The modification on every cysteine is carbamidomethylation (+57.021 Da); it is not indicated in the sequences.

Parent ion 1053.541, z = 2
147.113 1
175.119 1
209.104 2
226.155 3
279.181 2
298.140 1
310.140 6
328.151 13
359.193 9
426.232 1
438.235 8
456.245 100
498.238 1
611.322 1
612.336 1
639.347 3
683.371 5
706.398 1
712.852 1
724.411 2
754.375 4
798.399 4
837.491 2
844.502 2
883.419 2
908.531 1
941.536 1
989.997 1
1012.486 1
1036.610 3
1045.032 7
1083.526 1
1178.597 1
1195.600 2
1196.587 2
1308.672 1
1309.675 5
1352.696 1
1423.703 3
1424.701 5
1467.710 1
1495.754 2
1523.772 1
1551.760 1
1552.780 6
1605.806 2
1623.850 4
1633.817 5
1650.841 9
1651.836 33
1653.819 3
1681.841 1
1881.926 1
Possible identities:
1. KPAENVDEQALIDAGVPPDK (confidence 0.99)
PTMs: none | Calculated mass: 2105.0641 Da | Bond coverage: 13 of 19 | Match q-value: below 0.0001 | Protein: Type IV pilus assembly ATPase PilB (pilB, Q1D098) | Protein positions: 459-478 | Species: Myxococcus xanthus
Annotated peaks:
147.113 1 y1
175.119 1 ?
209.104 2 ?
226.155 3 b2
279.181 2 b3-H2O
298.140 1 internal-PAE
310.140 6 internal-PPD
328.151 13 ?
359.193 9 y3
426.232 1 b4
438.235 8 y4-H2O
456.245 100 y4
498.238 1 ?
611.322 1 ?
612.336 1 y6
639.347 3 b6
683.371 5 y7
706.398 1 ?
712.852 1 ?
724.411 2 ?
754.375 4 b7
798.399 4 y8
837.491 2 ?
844.502 2 ?
883.419 2 b8
908.531 1 ?
941.536 1 ?
989.997 1 ?
1012.486 1 ?
1036.610 3 ?
1045.032 7 prec-NH3^2
1083.526 1 ?
1178.597 1 ?
1195.600 2 b11
1196.587 2 ?
1308.672 1 b12
1309.675 5 ?
1352.696 1 y13
1423.703 3 b13
1424.701 5 b13 13C
1467.710 1 y14
1495.754 2 ?
1523.772 1 a15
1551.760 1 b15
1552.780 6 ?
1605.806 2 ?
1623.850 4 ?
1633.817 5 b16-NH3
1650.841 9 b16
1651.836 33 ?
1653.819 3 ?
1681.841 1 ?
1881.926 1 ?

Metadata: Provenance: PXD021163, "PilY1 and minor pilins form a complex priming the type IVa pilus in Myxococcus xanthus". The specimen is from Myxococcus xanthus DK 1622. Experimental condition: strain: DK1622 derivative. enzyme=trypsin. Measured on Q Exactive.